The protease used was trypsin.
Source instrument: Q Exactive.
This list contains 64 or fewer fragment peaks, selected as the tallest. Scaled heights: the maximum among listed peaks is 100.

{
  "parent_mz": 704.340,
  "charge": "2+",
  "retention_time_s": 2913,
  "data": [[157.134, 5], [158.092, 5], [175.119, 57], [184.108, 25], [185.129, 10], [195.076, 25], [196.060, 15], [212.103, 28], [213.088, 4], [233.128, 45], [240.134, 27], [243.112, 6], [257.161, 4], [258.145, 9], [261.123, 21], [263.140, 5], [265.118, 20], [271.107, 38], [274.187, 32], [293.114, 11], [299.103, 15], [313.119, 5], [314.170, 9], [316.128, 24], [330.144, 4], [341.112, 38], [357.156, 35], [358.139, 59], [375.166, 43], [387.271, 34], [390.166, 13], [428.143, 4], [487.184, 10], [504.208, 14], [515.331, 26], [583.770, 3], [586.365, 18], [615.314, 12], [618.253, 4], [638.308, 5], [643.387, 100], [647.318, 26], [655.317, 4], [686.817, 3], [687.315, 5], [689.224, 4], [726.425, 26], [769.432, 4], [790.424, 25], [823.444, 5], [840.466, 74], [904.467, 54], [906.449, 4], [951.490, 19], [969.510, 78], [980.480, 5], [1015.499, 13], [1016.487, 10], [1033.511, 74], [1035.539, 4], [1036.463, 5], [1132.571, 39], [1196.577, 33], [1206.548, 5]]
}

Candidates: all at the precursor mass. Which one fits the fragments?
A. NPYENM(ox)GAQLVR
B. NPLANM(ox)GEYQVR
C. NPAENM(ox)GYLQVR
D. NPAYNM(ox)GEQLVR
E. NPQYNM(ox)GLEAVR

NPYENM(ox)GAQLVR, listed as A.

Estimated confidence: 0.99
Annotation: 158.09 = y(1)-NH3, 175.12 = y(1), 184.11 = a(2), 195.08 = b(2)-NH3, 212.10 = b(2), 233.13 = int(PY-CO), 257.16 = y(2)-NH3, 261.12 = int(PY), 265.12 = int(YE-CO), 274.19 = y(2), 293.11 = int(YE), 357.16 = b(3)-H2O, 358.14 = b(3)-NH3, 375.17 = b(3), 387.27 = y(3), 390.17 = int(PYE), 487.18 = b(4)-NH3, 504.21 = b(4), 515.33 = y(4), 586.37 = y(5), 615.31 = y(11)-CH4SO^2+, 618.25 = b(5), 638.31 = y(11)-H2O^2+, 643.39 = y(6), 647.32 = y(11)^2+, 726.43 = y(7)-CH4SO, 790.42 = y(7), 840.47 = y(8)-CH4SO, 904.47 = y(8), 969.51 = y(9)-CH4SO, 1015.50 = y(9)-H2O, 1016.49 = y(9)-NH3, 1033.51 = y(9), 1132.57 = y(10)-CH4SO, 1196.58 = y(10)